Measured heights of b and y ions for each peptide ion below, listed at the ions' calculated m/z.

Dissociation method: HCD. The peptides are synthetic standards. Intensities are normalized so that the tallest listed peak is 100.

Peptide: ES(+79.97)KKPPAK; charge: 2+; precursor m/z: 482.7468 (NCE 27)
668.445 9 "y6"
540.350 30 "y5"
418.225 14 "y7++"
412.255 100 "y4"
334.726 13 "y6++"
315.203 15 "y3"
218.150 10 "y2"
147.113 40 "y1"

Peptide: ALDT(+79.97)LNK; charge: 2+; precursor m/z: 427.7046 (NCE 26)
783.365 23 "y6"
670.281 100 "y5"
392.186 26 "y6++"
374.240 12 "y3"
300.155 7 "b3"
261.156 23 "y2"
185.128 45 "b2"
147.113 12 "y1"

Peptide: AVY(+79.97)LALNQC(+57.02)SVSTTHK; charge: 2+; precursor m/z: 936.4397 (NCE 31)
1458.737 11 "y13"
1345.653 33 "y12"
1274.616 45 "y11"
1161.532 65 "y10"
1047.489 17 "y9"
953.449 3 "b8"
919.430 29 "y8"
851.387 9 "y14++"
825.391 4 "b7"
759.400 17 "y7"
729.872 4 "y13++"
711.348 11 "b6"
673.330 4 "y12++"
672.367 4 "y6"
598.264 49 "b5"
573.299 30 "y5"
527.227 54 "b4"
486.267 8 "y4"
414.142 100 "b3"
385.219 8 "y3"
284.172 10 "y2"
171.113 12 "b2"
147.113 13 "y1"

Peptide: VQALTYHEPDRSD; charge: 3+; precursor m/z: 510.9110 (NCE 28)
1119.470 2 "y9"
1018.422 2 "y8"
855.359 5 "y7"
718.300 8 "y6"
716.329 20 "y12++"
652.299 100 "y11++"
616.781 12 "y10++"
589.258 15 "y5"
560.239 13 "y9++"
509.715 6 "y8++"
428.183 7 "y7++"
377.178 2 "y3"
299.171 5 "b3"
228.134 20 "b2"
134.045 14 "y1"

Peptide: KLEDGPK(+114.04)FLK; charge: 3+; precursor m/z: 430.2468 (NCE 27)
1029.536 7 "b8"
918.504 8 "y7"
882.468 12 "b7"
803.477 5 "y6"
746.456 19 "y5"
649.403 41 "y4"
640.330 19 "b6"
580.819 4 "y9++"
571.814 4 "b9++"
543.277 41 "b5"
515.272 16 "b8++"
486.256 63 "b4"
459.756 5 "y7++"
441.738 9 "b7++"
407.265 80 "y3"
402.242 36 "y6++"
373.732 100 "y5++"
371.229 17 "b3"
260.197 47 "y2"
242.186 15 "b2"
204.136 2 "y3++"
147.113 91 "y1"